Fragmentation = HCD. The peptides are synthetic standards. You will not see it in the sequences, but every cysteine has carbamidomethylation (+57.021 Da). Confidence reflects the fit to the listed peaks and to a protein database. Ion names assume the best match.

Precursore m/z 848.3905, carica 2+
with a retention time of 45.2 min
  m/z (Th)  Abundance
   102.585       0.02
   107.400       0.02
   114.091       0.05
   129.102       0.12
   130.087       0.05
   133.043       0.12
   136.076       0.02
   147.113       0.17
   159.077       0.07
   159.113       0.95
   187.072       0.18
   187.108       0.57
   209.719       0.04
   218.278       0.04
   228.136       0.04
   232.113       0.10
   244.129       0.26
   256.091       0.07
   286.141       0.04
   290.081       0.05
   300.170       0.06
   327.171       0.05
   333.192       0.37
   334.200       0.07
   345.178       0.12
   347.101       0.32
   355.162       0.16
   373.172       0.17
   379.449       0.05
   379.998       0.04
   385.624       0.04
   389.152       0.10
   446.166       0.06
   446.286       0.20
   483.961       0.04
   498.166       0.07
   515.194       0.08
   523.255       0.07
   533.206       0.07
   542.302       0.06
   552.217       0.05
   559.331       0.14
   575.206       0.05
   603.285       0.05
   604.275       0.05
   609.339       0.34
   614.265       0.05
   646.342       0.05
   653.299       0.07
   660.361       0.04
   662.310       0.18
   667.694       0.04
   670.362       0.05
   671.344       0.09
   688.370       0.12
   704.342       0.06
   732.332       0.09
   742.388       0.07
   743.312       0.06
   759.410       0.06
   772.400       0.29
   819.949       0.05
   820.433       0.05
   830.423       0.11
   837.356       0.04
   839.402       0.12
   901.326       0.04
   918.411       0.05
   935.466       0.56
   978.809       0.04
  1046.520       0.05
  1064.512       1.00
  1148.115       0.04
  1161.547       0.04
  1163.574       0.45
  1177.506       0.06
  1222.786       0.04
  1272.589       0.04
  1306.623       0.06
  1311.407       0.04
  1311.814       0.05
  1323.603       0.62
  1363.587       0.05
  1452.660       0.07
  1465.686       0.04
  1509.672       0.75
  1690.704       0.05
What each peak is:
* 129.102 = y(1)-H2O+
* 130.087 = y(1)-NH3+
* 133.043 = Imm-C(cam)
* 136.076 = Imm-Y
* 147.113 = y(1)+
* 159.077 = GE-CO internal
* 159.113 = a(2)+
* 187.072 = GE internal
* 187.108 = b(2)+
* 244.129 = b(3)+
* 286.141 = VGE internal
* 290.081 = EC internal
* 300.170 = LW internal
* 333.192 = y(2)+
* 345.178 = a(4)+
* 347.101 = GEC internal
* 355.162 = b(4)-H2O+
* 373.172 = b(4)+
* 389.152 = ECV internal
* 515.194 = b(5)-H2O+
* 533.206 = b(5)+
* 603.285 = YYYL internal
* 609.339 = y(4)+
* 614.265 = b(6)-H2O+
* 653.299 = y(9)-H2O++
* 662.310 = y(9)++
* 772.400 = y(5)+
* 935.466 = y(6)+
* 1064.512 = y(7)+
* 1163.574 = y(8)+
* 1323.603 = y(9)+
* 1363.587 = b(11)+
* 1452.660 = y(10)+
* 1509.672 = y(11)+
Likeliest peptide: SVGECVEYYYLWK (prob. 99%)
Modified residues: only the fixed ones; Chemical formula: C80H110N16O23S; Share of listed intensity explained: 73%; Bonds covered: 10 of 12; Observed mass: 1694.766 Da; Order not shown by the fragments: S1-V2, Y10-L11